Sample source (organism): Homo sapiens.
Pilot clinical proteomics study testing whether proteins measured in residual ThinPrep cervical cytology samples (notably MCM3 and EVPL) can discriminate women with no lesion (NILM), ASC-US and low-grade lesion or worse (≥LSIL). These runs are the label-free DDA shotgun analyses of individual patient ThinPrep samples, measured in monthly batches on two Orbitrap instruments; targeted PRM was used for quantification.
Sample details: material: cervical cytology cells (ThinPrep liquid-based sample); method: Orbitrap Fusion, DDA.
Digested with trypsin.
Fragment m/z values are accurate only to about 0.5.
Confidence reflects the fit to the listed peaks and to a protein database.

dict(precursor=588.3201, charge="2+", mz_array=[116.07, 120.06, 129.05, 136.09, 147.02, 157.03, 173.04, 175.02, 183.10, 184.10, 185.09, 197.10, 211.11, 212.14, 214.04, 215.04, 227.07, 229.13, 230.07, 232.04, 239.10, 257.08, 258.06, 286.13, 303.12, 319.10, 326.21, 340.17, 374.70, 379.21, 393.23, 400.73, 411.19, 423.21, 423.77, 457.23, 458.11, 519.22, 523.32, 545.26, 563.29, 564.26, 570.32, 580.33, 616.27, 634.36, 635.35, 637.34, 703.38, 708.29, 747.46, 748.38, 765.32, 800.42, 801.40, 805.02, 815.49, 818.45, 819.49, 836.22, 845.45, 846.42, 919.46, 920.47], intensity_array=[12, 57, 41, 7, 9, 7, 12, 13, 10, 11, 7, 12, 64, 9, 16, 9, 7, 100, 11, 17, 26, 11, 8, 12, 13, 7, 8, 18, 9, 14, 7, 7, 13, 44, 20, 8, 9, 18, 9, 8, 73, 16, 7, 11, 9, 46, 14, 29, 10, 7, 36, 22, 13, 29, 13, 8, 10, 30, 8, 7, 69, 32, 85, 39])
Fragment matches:
y1 +K 147.02
y3 +TM 379.21
y5 +PS 563.29
y6 +A 634.36
y7 +L 747.46
y8 +A 818.45
y9 +T 919.46
b2 +E(+14.02)I 257.08
y1-H2O 129.05
y5-H2O 545.26
y6-H2O 616.27
y8-H2O 800.42
y8-H2O²⁺ 400.73
b2-H2O 239.10
b3-H2O 340.17
b4-H2O 411.19
a1 116.07
a2 229.13
y5 isotope 564.26
y6 isotope 635.35
y7 isotope 748.38
y8 isotope 819.49
y9 isotope 920.47
Peptide: E(+14.02)ITALAPSTMK - 0.85
Modified residues: methylation on E1
Formula: C51H90N12O17S
Monoisotopic mass: 1174.6268 Da
Precursor error: -0.9 ppm
Matched intensity: 50%
Order not fixed by the main ion series: E1-I2, P7-S8, T9-M10